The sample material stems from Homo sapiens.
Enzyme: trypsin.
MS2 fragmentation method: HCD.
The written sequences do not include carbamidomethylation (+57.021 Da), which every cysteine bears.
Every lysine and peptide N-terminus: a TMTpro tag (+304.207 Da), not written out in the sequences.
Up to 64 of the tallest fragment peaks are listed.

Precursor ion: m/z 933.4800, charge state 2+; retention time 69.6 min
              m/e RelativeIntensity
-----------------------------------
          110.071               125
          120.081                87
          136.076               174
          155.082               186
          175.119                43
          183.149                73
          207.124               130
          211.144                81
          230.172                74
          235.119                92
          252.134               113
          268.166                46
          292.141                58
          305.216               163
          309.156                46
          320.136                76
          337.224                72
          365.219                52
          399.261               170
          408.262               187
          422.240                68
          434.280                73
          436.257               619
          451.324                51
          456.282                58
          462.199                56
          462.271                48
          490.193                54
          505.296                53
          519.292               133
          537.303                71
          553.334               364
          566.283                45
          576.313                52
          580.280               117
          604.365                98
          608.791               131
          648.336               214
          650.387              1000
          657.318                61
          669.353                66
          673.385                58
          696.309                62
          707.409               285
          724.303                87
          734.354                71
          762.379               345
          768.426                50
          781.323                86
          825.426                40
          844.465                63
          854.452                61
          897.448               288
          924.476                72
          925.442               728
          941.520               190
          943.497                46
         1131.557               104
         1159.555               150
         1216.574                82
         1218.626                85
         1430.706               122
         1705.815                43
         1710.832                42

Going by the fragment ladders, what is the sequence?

The precursor has m/z 933.4800 and charge 2+, which gives a neutral mass of 1864.945 Da.

In the y series, reading runs from the C-terminus and begins at water plus a proton (19.018):
y(n) 399.261: +380.243 = an open gap
y(n) 456.282: +57.021 = G
y(n) 553.334: +97.052 = P
y(n) 650.387: +97.053 = P
y(n) 707.409: +57.022 = G
y(n) 844.465: +137.056 = H
y(n) 941.520: +97.055 = P
y(n) 1218.626: +277.106 = a gap that may be N + Y (this step gives no order)
y(n) 1430.706: +212.080 = a gap that may be D + P (this step gives no order)
Mass difference, last y ion to MH+: 435.25 = M with the terminal +304.21

Take a proton (1.007) as the start and read the b series from the N-terminus:
b1 436.257: +435.250 = M with the terminal +304.21
b3 648.336: +212.079 = a gap that may be D + P (this step gives no order)
b(n) 762.379: +114.043 = perhaps N, or G + G
b(n) 925.442: +163.063 = Y
b(n) 1159.555: +234.113 = a gap that may be A + Y, or F + S, or H + P (this step gives no order)
b(n) 1216.574: +57.019 = G

From these steps alone: M<212.079><114.043>YPHGPPG<380.243>.

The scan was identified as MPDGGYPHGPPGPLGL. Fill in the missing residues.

Gap 212.079 -> PD (212.080)
Gap 114.043 -> GG (114.043)
Gap 380.243 -> PLGL (380.242)
The whole peptide comes to 1864.947 Da, against 1864.945 measured.

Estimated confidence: 0.99
Assigned peaks: immonium H = 110.07 | immonium Y = 136.08 | int GP = 155.08 | int PL-CO = 183.15 | int PH-CO = 207.12 | int PL = 211.14 | int PH = 235.12 | int GPP = 252.13 | int GPL = 268.17 | int PHG = 292.14 | whole tag = 305.22 | int GPPG = 309.16 | int PGPL = 365.22 | y4 = 399.26 | a1 = 408.26 | int PGPLG = 422.24 | b1 = 436.26 | y5 = 456.28 | int PPGPL = 462.27 | int PDGGY = 490.19 | int PPGPLG = 519.29 | y6 = 553.33 | b8^2 = 580.28 | b9^2 = 608.79 | b3 = 648.34 | y7 = 650.39 | b10^2 = 657.32 | y8 = 707.41 | b12^2 = 734.35 | b5 = 762.38 | y9 = 844.47 | a6 = 897.45 | precursor-H2O^2 = 924.48 | b6 = 925.44 | y10 = 941.52 | a8 = 1131.56 | b8 = 1159.56 | b9 = 1216.57 | y13 = 1218.63 | y15 = 1430.71